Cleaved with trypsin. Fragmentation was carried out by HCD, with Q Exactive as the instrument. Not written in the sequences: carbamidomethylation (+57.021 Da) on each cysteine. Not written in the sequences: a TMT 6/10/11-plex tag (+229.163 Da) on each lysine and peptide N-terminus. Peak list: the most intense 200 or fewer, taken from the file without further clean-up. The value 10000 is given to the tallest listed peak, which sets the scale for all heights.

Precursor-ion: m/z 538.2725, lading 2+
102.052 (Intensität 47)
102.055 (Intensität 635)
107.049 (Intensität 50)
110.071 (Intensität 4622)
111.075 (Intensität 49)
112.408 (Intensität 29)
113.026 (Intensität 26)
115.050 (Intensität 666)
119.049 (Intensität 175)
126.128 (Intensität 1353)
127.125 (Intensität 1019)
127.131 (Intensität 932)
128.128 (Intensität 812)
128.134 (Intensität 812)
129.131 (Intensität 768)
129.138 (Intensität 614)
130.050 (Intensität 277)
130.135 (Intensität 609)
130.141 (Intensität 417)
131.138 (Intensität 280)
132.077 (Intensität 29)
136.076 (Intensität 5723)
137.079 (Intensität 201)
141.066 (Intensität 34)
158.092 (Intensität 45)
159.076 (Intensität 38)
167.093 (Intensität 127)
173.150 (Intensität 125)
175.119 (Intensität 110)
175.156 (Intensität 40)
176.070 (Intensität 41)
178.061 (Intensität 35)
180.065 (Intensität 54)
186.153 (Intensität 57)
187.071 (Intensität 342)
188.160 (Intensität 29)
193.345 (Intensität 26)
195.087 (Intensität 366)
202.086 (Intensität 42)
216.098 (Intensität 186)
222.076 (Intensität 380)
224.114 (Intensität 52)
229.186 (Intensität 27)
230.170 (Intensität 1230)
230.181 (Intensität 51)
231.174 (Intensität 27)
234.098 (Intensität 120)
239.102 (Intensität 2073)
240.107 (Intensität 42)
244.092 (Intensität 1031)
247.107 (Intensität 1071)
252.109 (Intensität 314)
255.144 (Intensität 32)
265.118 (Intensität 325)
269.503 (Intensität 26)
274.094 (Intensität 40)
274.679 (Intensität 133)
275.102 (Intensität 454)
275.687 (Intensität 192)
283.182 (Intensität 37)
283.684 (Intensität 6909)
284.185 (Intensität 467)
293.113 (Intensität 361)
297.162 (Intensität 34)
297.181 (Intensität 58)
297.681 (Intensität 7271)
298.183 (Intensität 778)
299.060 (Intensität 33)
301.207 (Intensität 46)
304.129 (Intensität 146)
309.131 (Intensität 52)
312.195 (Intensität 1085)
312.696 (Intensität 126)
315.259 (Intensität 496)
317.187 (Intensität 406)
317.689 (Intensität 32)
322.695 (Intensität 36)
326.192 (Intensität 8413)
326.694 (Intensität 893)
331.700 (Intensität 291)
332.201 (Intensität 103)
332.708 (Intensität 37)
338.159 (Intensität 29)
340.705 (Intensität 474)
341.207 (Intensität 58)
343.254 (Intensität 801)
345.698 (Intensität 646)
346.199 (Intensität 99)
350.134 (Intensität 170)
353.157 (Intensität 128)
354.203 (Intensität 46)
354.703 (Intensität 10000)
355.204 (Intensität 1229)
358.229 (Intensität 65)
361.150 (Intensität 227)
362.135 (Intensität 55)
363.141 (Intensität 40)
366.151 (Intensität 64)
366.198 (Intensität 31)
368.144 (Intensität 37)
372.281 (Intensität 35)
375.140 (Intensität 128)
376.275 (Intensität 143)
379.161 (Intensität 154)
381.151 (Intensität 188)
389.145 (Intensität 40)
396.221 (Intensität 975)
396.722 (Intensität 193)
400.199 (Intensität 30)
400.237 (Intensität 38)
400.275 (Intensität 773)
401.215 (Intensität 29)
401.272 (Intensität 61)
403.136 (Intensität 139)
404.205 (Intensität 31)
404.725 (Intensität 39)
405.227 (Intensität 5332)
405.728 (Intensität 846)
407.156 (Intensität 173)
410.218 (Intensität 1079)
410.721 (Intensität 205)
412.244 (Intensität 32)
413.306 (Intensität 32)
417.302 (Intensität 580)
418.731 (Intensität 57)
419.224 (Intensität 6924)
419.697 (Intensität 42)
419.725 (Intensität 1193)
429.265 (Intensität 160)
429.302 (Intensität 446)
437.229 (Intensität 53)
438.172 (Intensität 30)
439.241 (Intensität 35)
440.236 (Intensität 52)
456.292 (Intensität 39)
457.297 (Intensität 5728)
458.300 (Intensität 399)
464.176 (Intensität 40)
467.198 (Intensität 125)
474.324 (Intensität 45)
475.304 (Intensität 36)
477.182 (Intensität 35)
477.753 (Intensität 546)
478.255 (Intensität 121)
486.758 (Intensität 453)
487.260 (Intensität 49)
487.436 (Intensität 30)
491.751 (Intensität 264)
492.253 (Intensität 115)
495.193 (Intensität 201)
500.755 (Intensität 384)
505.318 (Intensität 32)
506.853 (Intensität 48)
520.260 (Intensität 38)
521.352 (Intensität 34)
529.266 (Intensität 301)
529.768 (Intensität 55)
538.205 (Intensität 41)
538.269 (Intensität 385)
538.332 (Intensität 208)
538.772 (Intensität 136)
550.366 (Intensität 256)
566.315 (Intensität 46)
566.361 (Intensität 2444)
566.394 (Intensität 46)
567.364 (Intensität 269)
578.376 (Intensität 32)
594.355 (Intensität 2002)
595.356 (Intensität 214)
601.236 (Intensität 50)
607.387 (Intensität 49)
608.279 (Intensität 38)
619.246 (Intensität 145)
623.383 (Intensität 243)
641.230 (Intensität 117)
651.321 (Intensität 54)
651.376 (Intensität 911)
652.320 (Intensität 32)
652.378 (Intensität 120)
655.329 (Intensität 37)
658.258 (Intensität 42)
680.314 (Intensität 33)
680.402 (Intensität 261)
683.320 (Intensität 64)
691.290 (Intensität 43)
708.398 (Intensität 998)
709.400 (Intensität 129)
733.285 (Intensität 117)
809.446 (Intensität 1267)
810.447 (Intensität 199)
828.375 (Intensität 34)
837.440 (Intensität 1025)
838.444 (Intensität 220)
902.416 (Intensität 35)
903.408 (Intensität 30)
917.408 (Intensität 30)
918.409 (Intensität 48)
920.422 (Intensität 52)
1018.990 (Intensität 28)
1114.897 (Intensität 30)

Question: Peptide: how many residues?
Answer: The peptide is 9 residues long.

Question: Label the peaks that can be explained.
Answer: b6(2+) 354.703 | b5(2+) 326.192 | b4(2+) 297.681 | b7(2+) 419.224 | b3 457.297 | Imm-Y 136.076 | Imm-H 110.071 | a4 566.361 | y2 239.102 | b4 594.355 | tag reporter 126.128 | a7 809.446 | whole tag 230.170 | b6(2+) iso1 355.204 | b7(2+) iso1 419.725 | b7-H2O(2+) 410.218 | internal-GGE 244.092 | b7 837.440 | tag reporter 127.125 | b6 708.398 | tag reporter 127.131 | b5 651.376 | b5(2+) iso1 326.694 | tag reporter 128.128 | tag reporter 128.134 | b1 343.254 | b4(2+) iso1 298.183 | b2 400.275 | tag reporter 129.131 | internal-GG 115.050 | b6-H2O(2+) 345.698 | Imm-E 102.055 | tag reporter 129.138 | tag reporter 130.135 | a1 315.259 | internal-EY-H2O 275.102 | a3 429.302 | tag reporter 130.141 | b5-H2O(2+) 317.187 | b3 iso1 458.300 | precursor(2+) 538.269 | b8(2+) 500.755 | internal-GH 195.087 | internal-EY 293.113 | internal-GE 187.071 | internal-EY-CO 265.118 | internal-GGH 252.109 | precursor-H2O(2+) 529.266 | tag reporter 131.138 | a4 iso1 567.364 | b8-H2O(2+) 491.751 | a6 680.402 | a5 623.383 | b7 iso1 838.444 | b4 iso1 595.356 | b7-H2O(2+) iso1 410.721 | Imm-Y iso1 137.079 | a7 iso1 810.447 | internal-HGGE 381.151 | y4-H2O 407.156 | y3-H2O 350.134 | y6 619.246 | precursor(2+) iso1 538.772 | b6 iso1 709.400 | internal-GH-CO 167.093 | b5 iso1 652.378 | y8 733.285 | b8-H2O(2+) iso1 492.253 | b6-H2O(2+) iso1 346.199 | precursor-H2O(2+) iso1 529.768 | internal-GGHG 309.131 | y6-H2O 601.236 | Imm-H iso1 111.075 | y7-H2O 658.258 | y2 iso1 240.107 | y5-H2O 464.176 | internal-GE-CO 159.076 | y3 368.144 | a2 372.281 | b5-H2O(2+) iso1 317.689 | whole tag iso1 231.174

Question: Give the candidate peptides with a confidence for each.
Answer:
  IGGHGGEYG: 0.99

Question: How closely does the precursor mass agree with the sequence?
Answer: Theoretical m/z = 538.2721, thus error = +0.7 ppm.

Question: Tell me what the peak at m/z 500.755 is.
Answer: m/z 500.755 represents b8(2+), namely the first 8 residues (IGGHGGEY), charge 2+.

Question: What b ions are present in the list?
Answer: b1, b2, b3, b4, b5, b6, b7 and b8.

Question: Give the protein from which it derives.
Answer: Hemoglobin subunit alpha-1/2 (Hba1, P01946), residues 18 to 26 (not unique: other genes encoding it, 4).